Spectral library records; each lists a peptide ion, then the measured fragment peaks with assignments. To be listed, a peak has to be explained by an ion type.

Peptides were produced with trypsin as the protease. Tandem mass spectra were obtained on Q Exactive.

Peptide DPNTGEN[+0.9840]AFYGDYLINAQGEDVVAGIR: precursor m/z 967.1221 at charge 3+
915.49 (100.0) <y9>
1282.50 (42.7) <b12>
1228.63 (38.0) <y12>
1114.59 (37.8) <y11>
1043.54 (34.1) <y10>
614.40 (32.8) <y6>
947.38 (32.7) <b9>
1026.53 (29.0) <y10-NH3>
416.26 (23.3) <y4>
729.43 (21.6) <y7>
1211.60 (19.6) <y12-NH3>
515.33 (19.4) <y5>
336.12 (13.6) <YGD internal>
1110.45 (12.6) <b10>
1341.72 (12.6) <y13>
1446.55 (12.4) <b13 M+1>
1445.56 (12.2) <b13>
1558.63 (11.7) <b14>
800.30 (11.5) <b8>
858.47 (11.2) <y8>
345.22 (9.3) <y3>
1025.54 (7.5) <y10-H2O>
614.24 (7.2) <b6>
782.30 (7.2) <b8-H2O>
929.36 (6.8) <b9-H2O>
228.13 (6.8) <IN internal>
1324.68 (6.0) <y13-NH3>
Assignment confidence: fairly confident, 85%

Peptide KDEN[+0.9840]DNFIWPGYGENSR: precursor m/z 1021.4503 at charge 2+
879.40 (100.0) <y8>
1065.48 (58.3) <y9>
1178.56 (21.3) <y10>
1325.62 (20.2) <y11>
1439.66 (17.5) <y12>
1554.70 (12.8) <y13>
862.37 (7.9) <y8-NH3>
2041.89 (7.0) <parent>
1163.50 (6.2) <b9>
376.20 (4.9) <y3>
175.12 (4.6) <y1>
262.15 (4.5) <y2>
1669.73 (3.8) <y14>
562.26 (3.8) <y5>
717.27 (3.3) <b6>
949.43 (3.1) <a8>
373.17 (2.9) <b3>
1048.45 (2.7) <y9-NH3>
977.42 (2.7) <b8>
725.32 (2.6) <y6>
603.22 (2.6) <b5>
226.12 (2.5) <b2-H2O>
782.34 (2.5) <y7>
244.13 (2.4) <b2>
504.21 (2.1) <PGYGE internal>
1047.47 (2.0) <y9-H2O>
488.20 (1.9) <b4>
355.16 (1.8) <b3-H2O>
Assignment confidence: confident, 99%

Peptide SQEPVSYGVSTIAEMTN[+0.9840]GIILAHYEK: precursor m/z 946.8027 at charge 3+
216.10 (100.0) <b2>
1043.59 (90.1) <y9>
1590.79 (77.4) <y14>
1158.61 (72.4) <y10>
1259.66 (67.5) <y11>
647.32 (49.6) <y5>
345.14 (44.0) <b3>
760.40 (40.2) <y6>
576.28 (29.0) <y4>
2494.24 (22.8) <y23>
1390.70 (21.7) <y12>
284.16 (17.7) <PVS internal>
873.48 (11.7) <y7>
439.22 (11.6) <y3>
301.13 (9.8) <HY internal>
266.15 (8.6) <PVS-H2O internal>
Assignment confidence: confident, 99%

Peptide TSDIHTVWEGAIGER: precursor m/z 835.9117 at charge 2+
1117.57 (100.0) <y10>
917.45 (69.8) <y8>
1016.52 (63.3) <y9>
1254.63 (56.8) <y11>
1236.62 (47.0) <y11-H2O>
602.33 (24.7) <y6>
304.11 (17.9) <b3>
731.37 (16.6) <y7>
554.26 (12.7) <b5>
655.31 (11.4) <b6>
736.36 (9.7) <b7-H2O>
1099.55 (9.4) <y10-H2O>
286.10 (9.3) <b3-H2O>
526.26 (9.2) <a5>
637.29 (8.4) <b6-H2O>
239.11 (7.0) <HT internal>
175.12 (6.9) <y1>
1349.70 (5.9) <y12-H2O>
251.15 (5.3) <IH internal>
361.18 (5.2) <y3>
754.37 (4.2) <b7>
536.25 (3.0) <b5-H2O>
474.27 (2.9) <y4>
627.31 (2.6) <a6>
221.10 (1.9) <HT-H2O internal>
201.12 (1.9) <TV internal>
457.24 (1.8) <y4-NH3>
Assignment confidence: confident, 99%